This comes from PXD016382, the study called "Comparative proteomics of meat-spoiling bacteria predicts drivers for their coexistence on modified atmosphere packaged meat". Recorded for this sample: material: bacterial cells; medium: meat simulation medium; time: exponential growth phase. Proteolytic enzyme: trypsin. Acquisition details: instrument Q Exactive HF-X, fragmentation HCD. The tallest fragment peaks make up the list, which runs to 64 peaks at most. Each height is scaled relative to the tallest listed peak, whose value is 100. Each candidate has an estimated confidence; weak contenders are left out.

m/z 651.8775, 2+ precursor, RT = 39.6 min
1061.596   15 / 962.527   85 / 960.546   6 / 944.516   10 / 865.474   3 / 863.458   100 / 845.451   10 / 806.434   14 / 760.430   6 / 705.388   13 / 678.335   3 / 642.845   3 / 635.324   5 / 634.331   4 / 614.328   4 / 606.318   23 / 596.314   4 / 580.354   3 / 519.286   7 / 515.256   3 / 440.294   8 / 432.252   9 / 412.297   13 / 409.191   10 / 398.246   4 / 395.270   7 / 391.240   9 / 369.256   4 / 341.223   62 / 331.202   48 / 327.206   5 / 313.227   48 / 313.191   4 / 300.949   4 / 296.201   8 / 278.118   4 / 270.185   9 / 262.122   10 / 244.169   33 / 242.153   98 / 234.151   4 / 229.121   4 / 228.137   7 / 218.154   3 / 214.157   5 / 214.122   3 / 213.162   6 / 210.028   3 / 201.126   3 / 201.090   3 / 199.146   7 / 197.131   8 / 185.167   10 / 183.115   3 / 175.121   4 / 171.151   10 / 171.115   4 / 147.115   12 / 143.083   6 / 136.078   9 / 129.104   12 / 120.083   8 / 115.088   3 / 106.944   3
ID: AGLVVGTVSSTPSK [near certain]
Elemental formula: C56H99N15O20 | Theoretical neutral mass: 1301.7191 Da | Matched intensity: 77% | Backbone bonds with an ion: 11 of 13 | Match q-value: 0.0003
Fragment assignments: 129.10 [y1-H2O]; 147.12 [y1]; 171.12 [internal GL]; 171.15 [internal VV-CO]; 183.12 [internal TV-H2O]; 185.17 [internal LV-CO]; 199.15 [internal VV]; 201.13 [internal TV]; 213.16 [internal LV]; 214.16 [a3]; 234.15 [y2]; 242.15 [b3]; 270.19 [internal GLV]; 313.19 [y3-H2O]; 313.23 [a4]; 331.20 [y3]; 341.22 [b4]; 369.26 [internal GLVV]; 412.30 [a5]; 432.25 [y4]; 440.29 [b5]; 519.29 [y5]; 580.35 [b7-H2O]; 606.32 [y6]; 705.39 [y7]; 806.43 [y8]; 845.45 [y9-H2O]; 863.46 [y9]; 944.52 [y10-H2O]; 962.53 [y10]; 1061.60 [y11]